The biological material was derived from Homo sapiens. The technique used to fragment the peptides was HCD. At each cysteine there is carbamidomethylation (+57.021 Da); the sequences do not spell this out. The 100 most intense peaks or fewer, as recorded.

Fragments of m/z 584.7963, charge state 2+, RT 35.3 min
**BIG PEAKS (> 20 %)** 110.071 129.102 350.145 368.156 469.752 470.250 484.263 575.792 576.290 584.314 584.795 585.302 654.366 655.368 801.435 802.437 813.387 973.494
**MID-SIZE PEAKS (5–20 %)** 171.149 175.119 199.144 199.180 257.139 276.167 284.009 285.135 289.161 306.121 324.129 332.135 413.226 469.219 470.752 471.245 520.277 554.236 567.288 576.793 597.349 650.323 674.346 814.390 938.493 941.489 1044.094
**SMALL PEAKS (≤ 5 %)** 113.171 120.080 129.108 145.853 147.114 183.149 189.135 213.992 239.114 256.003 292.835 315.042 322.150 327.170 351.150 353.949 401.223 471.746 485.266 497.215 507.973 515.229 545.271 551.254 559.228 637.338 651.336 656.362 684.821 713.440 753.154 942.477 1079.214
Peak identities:
ion	m/z
y_1 +R	175.12
y_2 +T	276.17
y_3 +H	413.23
y_4 +A	484.26
y_5 +I	597.35
y_6 +G	654.37
y_7 +F	801.44
y_7(2+)	401.22
y_8 +H	938.49
y_8(2+)	469.75
y_9(2+) +T	520.28
b_3 +ETH	368.16
b_4 +F	515.23
y_6-17	637.34
b_3-18	350.15
b_4-18	497.22
b_5-18	554.24
precursor-18(2+)	575.79
precursor(2+)	584.80
internal-TH	239.11
internal-HF-28	257.14
internal-HF	285.14
H immonium	110.07
F immonium	120.08
b_3-18 iso1	351.15
y_8(2+) iso1	470.25
y_8(2+) iso2	470.75
y_4 iso1	485.27
precursor-18(2+) iso1	576.29
precursor-18(2+) iso2	576.79
precursor(2+) iso1	585.30
y_6 iso1	655.37
y_7 iso1	802.44
Proposed peptide: ETHFGIAHTR [99%]
Precursor mass error: -0.4 ppm | Protein match: Glutamine--fructose-6-phosphate aminotransferase [isomerizing] 2 (GFPT2, O94808) | Measured neutral mass: 1167.578 Da | Stretches of unproven order: none